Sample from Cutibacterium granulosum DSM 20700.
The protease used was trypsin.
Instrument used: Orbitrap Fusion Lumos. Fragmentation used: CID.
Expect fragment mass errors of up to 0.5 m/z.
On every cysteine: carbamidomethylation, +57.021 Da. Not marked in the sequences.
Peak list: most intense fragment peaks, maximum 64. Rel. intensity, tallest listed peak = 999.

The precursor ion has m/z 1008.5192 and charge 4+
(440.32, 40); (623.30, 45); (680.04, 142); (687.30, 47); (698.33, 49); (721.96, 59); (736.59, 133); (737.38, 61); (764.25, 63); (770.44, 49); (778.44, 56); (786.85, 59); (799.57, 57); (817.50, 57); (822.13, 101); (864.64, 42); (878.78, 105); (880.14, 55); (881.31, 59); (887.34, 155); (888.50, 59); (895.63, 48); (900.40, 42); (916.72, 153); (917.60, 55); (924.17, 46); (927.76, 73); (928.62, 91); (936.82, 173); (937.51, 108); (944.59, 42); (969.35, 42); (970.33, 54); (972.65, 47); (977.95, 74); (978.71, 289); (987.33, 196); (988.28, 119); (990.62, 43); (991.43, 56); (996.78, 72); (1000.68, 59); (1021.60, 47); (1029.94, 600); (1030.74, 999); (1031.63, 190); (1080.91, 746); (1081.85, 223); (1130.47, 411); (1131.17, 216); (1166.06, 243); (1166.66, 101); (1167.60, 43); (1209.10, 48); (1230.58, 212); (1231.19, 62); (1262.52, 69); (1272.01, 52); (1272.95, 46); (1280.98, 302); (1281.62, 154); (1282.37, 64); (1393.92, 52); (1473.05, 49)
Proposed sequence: IRQDNAAFLSQNITEAVTPTVPEGYVHVYHQYTIR (0.90)
Modified residues: none
Elemental formula: C181H276N50O55
Cleavages seen: 9 of 34
Residues the ladder does not order: I1-F8, L9-N12, P19-Y29, H30-R35
Ion assignments: [(1080.91, "y18++"), (1029.94, "b9 or y17++"), (1130.47, "y19++"), (1280.98, "y22++"), (1166.06, "y20++"), (1230.58, "y21++"), (987.33, "b18++"), (936.82, "b17++"), (887.34, "b16++"), (916.72, "b8"), (680.04, "b12++"), (736.59, "b13++"), (799.57, "y6-H2O"), (817.50, "y6"), (917.60, "b8 iso1")]